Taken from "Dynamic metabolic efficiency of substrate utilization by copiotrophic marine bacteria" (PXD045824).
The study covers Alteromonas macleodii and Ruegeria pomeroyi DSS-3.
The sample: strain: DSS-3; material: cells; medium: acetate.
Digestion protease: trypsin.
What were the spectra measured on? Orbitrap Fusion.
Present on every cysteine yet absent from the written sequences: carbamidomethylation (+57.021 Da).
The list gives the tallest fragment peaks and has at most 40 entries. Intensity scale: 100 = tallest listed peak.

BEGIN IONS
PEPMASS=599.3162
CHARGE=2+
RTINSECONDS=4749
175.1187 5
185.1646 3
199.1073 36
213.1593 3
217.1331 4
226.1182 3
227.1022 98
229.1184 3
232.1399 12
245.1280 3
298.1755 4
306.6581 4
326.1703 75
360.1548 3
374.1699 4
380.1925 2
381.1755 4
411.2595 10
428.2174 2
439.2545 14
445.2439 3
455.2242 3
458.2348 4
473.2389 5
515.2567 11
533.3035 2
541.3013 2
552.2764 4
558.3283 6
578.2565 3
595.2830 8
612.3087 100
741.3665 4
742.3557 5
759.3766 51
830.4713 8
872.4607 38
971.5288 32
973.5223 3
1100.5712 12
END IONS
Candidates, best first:
* PEVIFPGPEGR [very strong, 99%]
Formula: C55H84N14O16
Mass error: -0.9 ppm
Bond coverage: 9 of 10
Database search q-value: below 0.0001
Protein's organism: Ruegeria pomeroyi
Fragment assignments: y6 612.3087; b2 227.1022; b3 326.1703; y7 759.3766; y8 872.4607; a2 199.1073; y9 971.5288; b4 439.2545; y2 232.1399; y10 1100.5712; y5 515.2567; a4 411.2595; y6-NH3 595.2830; y7-NH3 742.3557; y1 175.1187; internal FP-CO 217.1331; y7-H2O 741.3665; a3 298.1755; internal PGPE 381.1755; y4 458.2348; y6++ 306.6581; internal VI 213.1593; internal FP 245.1280; internal VI-CO 185.1646; internal EV 229.1184; y7++ 380.1925; y8-NH3++ 428.2174